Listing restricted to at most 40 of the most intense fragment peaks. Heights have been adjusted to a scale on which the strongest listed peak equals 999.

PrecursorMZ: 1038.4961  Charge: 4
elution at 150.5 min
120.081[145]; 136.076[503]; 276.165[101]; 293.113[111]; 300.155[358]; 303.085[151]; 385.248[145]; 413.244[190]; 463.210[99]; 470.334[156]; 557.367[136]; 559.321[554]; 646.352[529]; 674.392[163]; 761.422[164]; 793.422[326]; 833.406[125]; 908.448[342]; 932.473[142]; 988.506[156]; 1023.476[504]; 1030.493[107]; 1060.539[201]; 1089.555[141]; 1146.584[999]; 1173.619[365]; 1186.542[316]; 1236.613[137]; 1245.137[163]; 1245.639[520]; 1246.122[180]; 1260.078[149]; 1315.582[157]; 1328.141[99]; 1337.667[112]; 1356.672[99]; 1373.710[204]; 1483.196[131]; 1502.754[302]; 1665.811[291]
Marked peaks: 120.08 [imm F]; 136.08 [imm Y]; 276.17 [y2]; 293.11 [int YE]; 559.32 [y5]; 646.35 [y6]; 674.39 [b6]; 761.42 [b7]; 793.42 [y7]; 908.45 [y8]; 1023.48 [y9]; 1060.54 [b10]; 1173.62 [b11]; 1186.54 [y10]; 1236.61 [b24-NH3^2]; 1260.08 [y23^2]; 1315.58 [y11]
Potential peptides: {"VKEFGISPSDIPFSQGSGSRPDLSPSYEYDDFSPSVTR": "very likely, 90%"}
Elemental formula: C184H272N46O64
Calculated monoisotopic mass: 4149.9443 Da
Explained intensity: 49%
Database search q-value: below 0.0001
From protein: Isoform 4 of Kinesin-like protein KIF2A (KIF2A, O00139-4)
Species: Homo sapiens

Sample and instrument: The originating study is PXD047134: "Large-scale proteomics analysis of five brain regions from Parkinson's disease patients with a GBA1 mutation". Taxon: Homo sapiens. Experimental condition: material: brain tissue; clinical group: idiopathic Parkinson's disease. The sample was digested using trypsin. Measured on Q Exactive HF (HCD).